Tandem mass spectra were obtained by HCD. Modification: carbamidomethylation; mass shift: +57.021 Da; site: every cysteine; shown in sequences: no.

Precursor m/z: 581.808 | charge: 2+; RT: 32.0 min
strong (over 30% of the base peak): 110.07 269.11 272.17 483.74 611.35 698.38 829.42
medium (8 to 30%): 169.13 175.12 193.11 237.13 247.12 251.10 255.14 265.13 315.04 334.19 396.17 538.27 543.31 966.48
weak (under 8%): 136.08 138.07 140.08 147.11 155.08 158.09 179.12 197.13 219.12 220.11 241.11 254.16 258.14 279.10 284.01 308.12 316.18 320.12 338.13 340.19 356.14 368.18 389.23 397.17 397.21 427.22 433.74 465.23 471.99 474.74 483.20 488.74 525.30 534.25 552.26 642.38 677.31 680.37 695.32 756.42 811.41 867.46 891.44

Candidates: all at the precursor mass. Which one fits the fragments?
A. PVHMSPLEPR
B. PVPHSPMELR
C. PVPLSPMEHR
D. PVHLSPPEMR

A, which is PVHMSPLEPR. The matched b and y ions number 12 for A, 4 for B, 4 for C and 7 for D.

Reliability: probable
Ions assigned: 175.12 is y1 | 272.17 is y2 | 611.35 is y5 | 698.38 is y6 | 829.42 is y7 | 966.48 is y8 | 483.74 is y8(2+) | 197.13 is b2 | 334.19 is b3 | 465.23 is b4 | 552.26 is b5 | 891.44 is b8 | 158.09 is y1-NH3 | 254.16 is y2-H2O | 255.14 is y2-NH3 | 680.37 is y6-H2O | 811.41 is y7-H2O | 474.74 is y8-H2O(2+) | 179.12 is b2-H2O | 316.18 is b3-H2O | 534.25 is b5-H2O | 169.13 is a2 | 237.13 is internal-VH | 241.11 is internal-HM-CO | 269.11 is internal-HM | 338.13 is internal-HMS-H2O | 340.19 is internal-PLE | 356.14 is internal-HMS | 368.18 is internal-VHM | 427.22 is internal-SPLE | 110.07 is immonium H